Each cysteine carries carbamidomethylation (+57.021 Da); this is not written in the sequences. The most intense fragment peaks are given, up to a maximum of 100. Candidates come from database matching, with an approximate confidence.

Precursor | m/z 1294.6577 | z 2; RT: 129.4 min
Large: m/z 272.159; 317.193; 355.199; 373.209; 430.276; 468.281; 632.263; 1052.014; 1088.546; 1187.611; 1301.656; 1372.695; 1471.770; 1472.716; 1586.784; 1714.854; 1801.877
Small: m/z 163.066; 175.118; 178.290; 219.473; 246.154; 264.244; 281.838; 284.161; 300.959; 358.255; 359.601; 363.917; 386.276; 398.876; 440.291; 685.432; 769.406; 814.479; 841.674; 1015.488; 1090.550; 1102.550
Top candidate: LASLTPGFSGADVANVCNEAALIAAR
Probability correct: 0.99
Precursor error: -2.2 ppm
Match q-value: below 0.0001
Order not shown by the fragments: L1-S3, P6-F8, G10-A11, C17-N18, A20-L22
Marked peaks:
| m/z | ion |
|---|---|
| 175.118 | y1 |
| 246.154 | y2 |
| 317.193 | y3 |
| 430.276 | y4 |
| 685.432 | y7 |
| 814.479 | y8 |
| 1088.546 | y10 |
| 1187.611 | y11 |
| 1301.656 | y12 |
| 1372.695 | y13 |
| 1471.770 | y14 |
| 1586.784 | y15 |
| 1714.854 | y17 |
| 1801.877 | y18 |
| 1052.014 | y21(2+) |
| 1102.550 | y22(2+) |
| 272.159 | b3 |
| 468.281 | b5-H2O |
| 373.209 | internal-ASLT |

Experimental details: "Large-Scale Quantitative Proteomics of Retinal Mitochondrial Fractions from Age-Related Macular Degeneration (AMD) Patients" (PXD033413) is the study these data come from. Organism(s): Homo sapiens. Sample conditions: material: retinal pigment epithelium, organelle-enriched fraction; clinical group: no AMD (Minnesota Grading System stage 1). Proteolytic enzyme: trypsin. The instrument in this experiment was Orbitrap Fusion Lumos.